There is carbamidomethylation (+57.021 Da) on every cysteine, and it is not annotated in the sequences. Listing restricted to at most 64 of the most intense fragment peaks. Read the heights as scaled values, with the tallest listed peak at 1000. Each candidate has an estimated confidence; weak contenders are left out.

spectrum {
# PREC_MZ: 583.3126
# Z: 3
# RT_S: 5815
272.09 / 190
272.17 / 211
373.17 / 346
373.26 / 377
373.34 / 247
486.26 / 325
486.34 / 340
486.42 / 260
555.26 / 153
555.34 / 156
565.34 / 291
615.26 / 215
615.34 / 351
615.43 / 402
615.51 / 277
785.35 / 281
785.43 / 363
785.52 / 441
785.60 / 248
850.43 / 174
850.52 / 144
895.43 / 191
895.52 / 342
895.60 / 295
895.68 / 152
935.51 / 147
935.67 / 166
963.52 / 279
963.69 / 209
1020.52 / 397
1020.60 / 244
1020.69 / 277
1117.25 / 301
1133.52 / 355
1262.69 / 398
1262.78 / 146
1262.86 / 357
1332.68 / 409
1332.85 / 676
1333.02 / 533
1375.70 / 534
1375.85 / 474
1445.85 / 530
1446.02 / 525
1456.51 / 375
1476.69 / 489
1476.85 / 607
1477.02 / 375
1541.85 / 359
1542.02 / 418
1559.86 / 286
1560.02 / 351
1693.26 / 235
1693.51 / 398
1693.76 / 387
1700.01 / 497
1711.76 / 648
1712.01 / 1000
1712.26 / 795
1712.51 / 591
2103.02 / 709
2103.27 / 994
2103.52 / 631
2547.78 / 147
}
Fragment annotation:
272.17,y_2
373.26,y_3
486.34,y_4
615.43,y_5
785.52,y_7
850.43,b_8
935.51,a_9
963.52,b_9
1020.52,b_10
1133.52,b_11
1262.69,b_12
1375.70,b_13
1476.85,b_14
1560.02,y_14
Suggested sequence: TSITGFENIGLELTPR
Match probability: 0.99
Elemental formula: C77H126N20O26
Calculated monoisotopic mass: 1746.9152 Da
Mass error: +0.4 ppm
Share of listed intensity explained: 21%
From protein: Dihydrolipoyl dehydrogenase (lpdA, A0AAE2EIN0)
Protein positions: 398-413
Measured neutral mass: 1746.916 Da
Order not shown by the fragments: T1-S2, I3-N8, P15-R16

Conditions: The study's record names Mycoplasmoides genitalium G37 and Mycoplasma mycoides subsp. capri str. GM12. The study tests whether the surface protein hexosylation system, which uses hexoses cleaved from exogenous oligosaccharides, is conserved in minimal-genome mycoplasmas, including the synthetic minimal bacterium JCVI-Syn3A. Membrane-enriched proteins were digested and analysed by LC-MS/MS to find hexosylated peptides and sites. Stationary-phase cells grown in SP4 with maltose, PBS-washed, osmotically lysed, membranes pelleted at 36,000 x g; Rapigest, reduction/alkylation, trypsin/Lys-C digest, C18 cleanup; nanoLC C18 on Orbitrap Velos Pro, top-18 CID DDA. Digestion was done with trypsin. Data acquired on LTQ Orbitrap Velos Pro. Low-resolution MS/MS; allow 0.5 m/z on fragment masses.